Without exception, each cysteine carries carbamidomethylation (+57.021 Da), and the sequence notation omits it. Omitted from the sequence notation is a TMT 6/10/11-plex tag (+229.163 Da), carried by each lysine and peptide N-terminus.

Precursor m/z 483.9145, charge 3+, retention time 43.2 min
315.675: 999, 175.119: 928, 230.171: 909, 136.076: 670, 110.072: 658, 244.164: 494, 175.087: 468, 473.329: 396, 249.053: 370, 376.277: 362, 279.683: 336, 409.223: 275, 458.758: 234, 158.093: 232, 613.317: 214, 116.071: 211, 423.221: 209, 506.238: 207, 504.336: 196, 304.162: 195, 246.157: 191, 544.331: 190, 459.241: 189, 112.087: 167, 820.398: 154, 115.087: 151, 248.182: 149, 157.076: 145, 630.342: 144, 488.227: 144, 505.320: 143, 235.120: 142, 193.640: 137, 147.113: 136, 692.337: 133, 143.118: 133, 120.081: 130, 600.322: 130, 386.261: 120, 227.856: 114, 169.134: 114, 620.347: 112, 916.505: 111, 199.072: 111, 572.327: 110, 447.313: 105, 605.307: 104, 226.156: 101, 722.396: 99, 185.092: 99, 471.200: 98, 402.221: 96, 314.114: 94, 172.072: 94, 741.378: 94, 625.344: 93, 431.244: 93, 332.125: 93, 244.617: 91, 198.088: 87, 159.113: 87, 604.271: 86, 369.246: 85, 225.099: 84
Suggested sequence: REDQSVW[+15.9949]ER (probable)
Calculated mass: 1448.7211 Da
Precursor mass error: +0.4 ppm
Intensity explained: 37%
Bond coverage: 7 of 8
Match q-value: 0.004
Stretches of unproven order: E2-D3
What each peak is: 175.119 = y1; 304.162 = y2; 506.238 = y3; 605.307 = y4; 692.337 = y5; 820.398 = y6; 193.640 = b1++; 630.342 = b3; 315.675 = b3++; 423.221 = b5++; 158.093 = y1-NH3; 488.227 = y3-H2O; 244.617 = y3-H2O++; 613.317 = b3-NH3; 741.378 = b4-NH3; 112.087 = imm. R-NH3; 230.171 = tag ion

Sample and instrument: The sample material stems from Drosophila melanogaster. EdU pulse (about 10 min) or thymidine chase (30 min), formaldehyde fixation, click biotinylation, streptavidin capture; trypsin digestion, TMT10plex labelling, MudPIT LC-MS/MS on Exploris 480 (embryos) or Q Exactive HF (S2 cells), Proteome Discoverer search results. Protease: trypsin. Fragmented using HCD.